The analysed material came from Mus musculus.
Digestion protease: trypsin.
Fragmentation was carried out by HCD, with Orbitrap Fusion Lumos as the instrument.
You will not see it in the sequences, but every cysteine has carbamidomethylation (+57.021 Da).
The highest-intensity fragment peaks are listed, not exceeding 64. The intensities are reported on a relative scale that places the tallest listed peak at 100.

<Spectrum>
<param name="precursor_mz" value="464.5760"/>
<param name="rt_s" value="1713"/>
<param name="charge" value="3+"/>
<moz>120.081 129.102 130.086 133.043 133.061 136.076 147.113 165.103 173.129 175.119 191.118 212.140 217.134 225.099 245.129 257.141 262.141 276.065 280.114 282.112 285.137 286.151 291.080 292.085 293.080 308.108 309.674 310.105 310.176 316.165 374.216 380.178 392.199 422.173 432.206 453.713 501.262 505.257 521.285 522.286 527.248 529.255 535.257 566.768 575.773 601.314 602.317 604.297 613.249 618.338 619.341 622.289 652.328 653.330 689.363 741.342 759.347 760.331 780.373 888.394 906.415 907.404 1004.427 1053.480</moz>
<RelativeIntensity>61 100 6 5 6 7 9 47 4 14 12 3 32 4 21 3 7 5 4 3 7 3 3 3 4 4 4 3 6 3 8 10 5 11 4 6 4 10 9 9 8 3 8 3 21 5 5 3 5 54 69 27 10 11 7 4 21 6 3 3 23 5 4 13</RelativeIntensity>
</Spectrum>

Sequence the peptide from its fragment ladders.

A precursor at m/z 464.5760 with charge 3+ means a neutral mass of 1390.706 Da.

y series | from C-terminus | start H2O + H+ (19.018):
y1 147.113: +128.095 = K
y2 262.141: +115.028 = D
y3 422.173: +160.032 = C(+57.02)
y4 535.257: +113.084 = L/I
y5 622.289: +87.032 = S
y6 759.347: +137.058 = H
y7 906.415: +147.068 = F
y8 1053.480: +147.065 = F
Final y -> MH+: 338.23 = residues left unassigned

Partial sequence: [338.23 Da]FFHSLCDK. L is written for L/I.

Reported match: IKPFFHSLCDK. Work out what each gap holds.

Gap 338.23 -> IKP (338.232)
Calculated mass 1390.707 Da; observed 1390.706 Da.

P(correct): 99%
Peak annotations:
immonium F: 120.08
y1-H2O: 129.10
y1-NH3: 130.09
immonium C(cam): 133.04
y1: 147.11
y2: 262.14
y6++: 380.18
int PFF: 392.20
y3: 422.17
int FFH: 432.21
y7++: 453.71
y8++: 527.25
int PFFH: 529.26
y4: 535.26
y9-H2O++: 566.77
y9++: 575.77
y5: 622.29
y6-H2O: 741.34
y6: 759.35
y7: 906.42
y8: 1053.48